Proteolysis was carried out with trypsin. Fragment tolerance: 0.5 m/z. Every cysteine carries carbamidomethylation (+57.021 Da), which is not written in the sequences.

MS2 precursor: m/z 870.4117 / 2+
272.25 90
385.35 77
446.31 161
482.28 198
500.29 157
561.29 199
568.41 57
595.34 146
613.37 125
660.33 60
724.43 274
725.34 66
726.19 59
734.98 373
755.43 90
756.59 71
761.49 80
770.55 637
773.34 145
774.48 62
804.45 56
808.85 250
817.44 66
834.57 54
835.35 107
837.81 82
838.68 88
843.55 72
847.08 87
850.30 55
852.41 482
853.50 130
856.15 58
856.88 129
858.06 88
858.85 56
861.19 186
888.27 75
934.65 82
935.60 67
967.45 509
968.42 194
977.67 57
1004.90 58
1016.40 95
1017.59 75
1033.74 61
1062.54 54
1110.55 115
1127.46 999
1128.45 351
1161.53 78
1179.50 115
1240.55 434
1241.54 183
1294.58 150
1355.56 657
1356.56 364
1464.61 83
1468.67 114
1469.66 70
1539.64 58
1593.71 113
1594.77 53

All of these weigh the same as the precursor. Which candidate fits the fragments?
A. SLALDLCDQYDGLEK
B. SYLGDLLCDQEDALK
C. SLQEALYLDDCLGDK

A (SLALDLCDQYDGLEK).

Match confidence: 0.99
Peak annotations:
- b_3, 272.25
- b_4, 385.35
- y_4, 446.31
- b_5-18, 482.28
- b_5, 500.29
- y_5, 561.29
- b_6-18, 595.34
- b_6, 613.37
- y_6, 724.43
- y_6 M+1, 725.34
- y_12^2+, 734.98
- b_7-18, 755.43
- y_13-18^2+, 761.49
- y_13^2+, 770.55
- b_7, 773.34
- b_7 M+1, 774.48
- y_7-17, 835.35
- y_7, 852.41
- y_7 M+1, 853.50
- p-18^2+, 861.19
- y_8, 967.45
- y_8 M+1, 968.42
- b_9, 1016.40
- b_9 M+1, 1017.59
- y_9, 1127.46
- y_9 M+1, 1128.45
- b_10-18, 1161.53
- b_10, 1179.50
- y_10, 1240.55
- y_10 M+1, 1241.54
- b_11, 1294.58
- y_11, 1355.56
- y_11 M+1, 1356.56
- b_13, 1464.61
- y_12, 1468.67
- y_12 M+1, 1469.66
- y_13, 1539.64
- b_14, 1593.71
- b_14 M+1, 1594.77